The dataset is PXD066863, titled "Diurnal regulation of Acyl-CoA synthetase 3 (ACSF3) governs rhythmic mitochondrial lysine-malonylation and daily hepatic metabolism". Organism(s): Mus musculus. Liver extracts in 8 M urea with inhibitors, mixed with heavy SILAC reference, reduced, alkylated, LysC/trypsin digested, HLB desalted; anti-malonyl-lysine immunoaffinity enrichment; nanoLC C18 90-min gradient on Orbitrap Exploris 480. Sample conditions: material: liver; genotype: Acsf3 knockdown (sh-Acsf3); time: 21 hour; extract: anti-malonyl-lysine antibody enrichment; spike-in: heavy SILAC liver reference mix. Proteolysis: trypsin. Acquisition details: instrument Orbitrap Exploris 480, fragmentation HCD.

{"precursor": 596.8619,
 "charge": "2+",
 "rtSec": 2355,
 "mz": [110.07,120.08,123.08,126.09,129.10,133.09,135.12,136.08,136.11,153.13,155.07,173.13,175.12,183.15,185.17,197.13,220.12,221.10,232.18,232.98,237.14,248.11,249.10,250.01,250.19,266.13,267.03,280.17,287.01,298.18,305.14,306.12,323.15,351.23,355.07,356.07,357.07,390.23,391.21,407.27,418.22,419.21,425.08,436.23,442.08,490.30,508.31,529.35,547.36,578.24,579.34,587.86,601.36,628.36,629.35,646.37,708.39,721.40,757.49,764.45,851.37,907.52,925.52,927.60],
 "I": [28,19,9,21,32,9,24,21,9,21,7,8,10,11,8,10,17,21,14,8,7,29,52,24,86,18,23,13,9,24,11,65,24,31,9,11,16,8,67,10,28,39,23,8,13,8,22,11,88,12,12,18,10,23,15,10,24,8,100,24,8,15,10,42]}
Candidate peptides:
1. QHGIPIPVTPK[+6.0201] (99%)
Mods: a heavy SILAC label on K11 | Theoretical neutral mass: 1191.7071 Da | Mass error: +1.8 ppm | Bonds covered: 7 of 10 | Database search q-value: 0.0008 | Residues the ladder does not order: Q1-H2, P5-I6, P7-V8
Labelled peaks:
- imm(H), 110.07
- y1-H2O, 135.12
- y1-NH3, 136.11
- y1, 153.13
- internal PV, 197.13
- y2-H2O, 232.18
- b2-H2O, 248.11
- b2-NH3, 249.10
- y2, 250.19
- b2, 266.13
- internal PVT-H2O, 280.17
- internal PVT, 298.18
- b3-H2O, 305.14
- b3-NH3, 306.12
- b3, 323.15
- y3, 351.23
- internal PIPV, 407.27
- b4-H2O, 418.22
- b4-NH3, 419.21
- b4, 436.23
- internal PIPVT, 508.31
- y5-H2O, 529.35
- y5, 547.36
- precursor-H2O++, 587.86
- b6-H2O, 628.36
- b6, 646.37
- y7, 757.49
- b9-H2O, 925.52
- y9, 927.60